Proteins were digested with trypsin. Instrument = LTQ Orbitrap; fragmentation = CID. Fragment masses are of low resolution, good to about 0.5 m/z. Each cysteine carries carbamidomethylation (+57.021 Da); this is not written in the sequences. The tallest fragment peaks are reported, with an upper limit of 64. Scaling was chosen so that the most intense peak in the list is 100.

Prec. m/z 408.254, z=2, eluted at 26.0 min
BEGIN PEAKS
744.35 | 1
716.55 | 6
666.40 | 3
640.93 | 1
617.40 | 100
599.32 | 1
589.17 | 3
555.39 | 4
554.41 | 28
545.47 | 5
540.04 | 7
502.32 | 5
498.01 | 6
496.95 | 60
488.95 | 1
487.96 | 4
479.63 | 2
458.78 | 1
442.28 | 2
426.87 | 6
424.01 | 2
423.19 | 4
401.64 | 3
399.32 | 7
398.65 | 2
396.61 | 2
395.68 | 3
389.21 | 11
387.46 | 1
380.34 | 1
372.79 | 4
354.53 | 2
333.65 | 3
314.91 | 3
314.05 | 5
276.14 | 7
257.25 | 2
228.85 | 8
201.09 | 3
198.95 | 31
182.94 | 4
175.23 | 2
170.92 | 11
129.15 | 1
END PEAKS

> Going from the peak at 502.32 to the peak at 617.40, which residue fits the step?
The observed gap, 115.08, agrees with the residue mass of aspartate (D), 115.03.

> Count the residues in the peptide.
Residue count: 7.

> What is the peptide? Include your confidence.
VVDLLTR - very strong, 99%

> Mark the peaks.
617.40 = y5 | 198.95 = b2 | 170.92 = a2 | 389.21 = y3 | 276.14 = y2 | 716.55 = y6 | 314.05 = b3 | 502.32 = y4

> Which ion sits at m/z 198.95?
The annotation at m/z 198.95 is b2, which stands for the first 2 residues (VV), charge 1+.

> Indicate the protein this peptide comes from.
Catalase (Amuc_2070, B2UPA8), residues 539 to 545.

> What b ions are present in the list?
b2 and b3.